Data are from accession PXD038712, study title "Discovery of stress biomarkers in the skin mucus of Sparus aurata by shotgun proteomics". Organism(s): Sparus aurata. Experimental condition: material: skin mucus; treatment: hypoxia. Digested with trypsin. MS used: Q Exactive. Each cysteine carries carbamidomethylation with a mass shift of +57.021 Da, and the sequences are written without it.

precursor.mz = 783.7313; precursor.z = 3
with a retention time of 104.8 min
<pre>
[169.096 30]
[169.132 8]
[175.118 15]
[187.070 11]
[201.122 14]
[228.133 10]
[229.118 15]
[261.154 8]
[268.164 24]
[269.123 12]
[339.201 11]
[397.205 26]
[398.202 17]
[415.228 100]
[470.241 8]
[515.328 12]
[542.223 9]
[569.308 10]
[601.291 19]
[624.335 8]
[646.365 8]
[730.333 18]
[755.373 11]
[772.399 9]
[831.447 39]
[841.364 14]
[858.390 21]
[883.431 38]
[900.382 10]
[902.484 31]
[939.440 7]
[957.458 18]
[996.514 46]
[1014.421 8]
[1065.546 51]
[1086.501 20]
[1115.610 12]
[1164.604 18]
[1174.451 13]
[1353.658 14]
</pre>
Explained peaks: 261.15 is y2, 415.23 is y4, 601.29 is y6, 730.33 is y7, 858.39 is y8, 957.46 is y9, 1086.50 is y10, 1353.66 is y13, 470.24 is b4, 569.31 is b5, 755.37 is b7, 883.43 is b8, 996.51 is b9, 1164.60 is b11, 398.20 is y4-NH3, 841.36 is y8-NH3, 939.44 is y9-H2O, 169.10 is internal-PA, 187.07 is internal-GE, 201.12 is internal-VE-CO, 228.13 is internal-QV, 229.12 is internal-VE, 268.16 is internal-PAV, 269.12 is internal-PGN, 339.20 is internal-PIQ, 397.21 is internal-PAVE, 624.34 is internal-PIQVGE
Likeliest peptide: MPIQVGEQLPAVEVQEGEPGNK
Posterior probability: 0.99
Alternative assignments: none found
Modifications: none; Matched intensity: 71%; Cleavages seen: 13 of 21; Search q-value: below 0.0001; Protein match: Peroxiredoxin-5 (PRDX5, G0T336); Protein positions: 29-50; Order not shown by the fragments: M1-Q4, G6-E7, P10-A11, G17-E18, P19-G20, N21-K22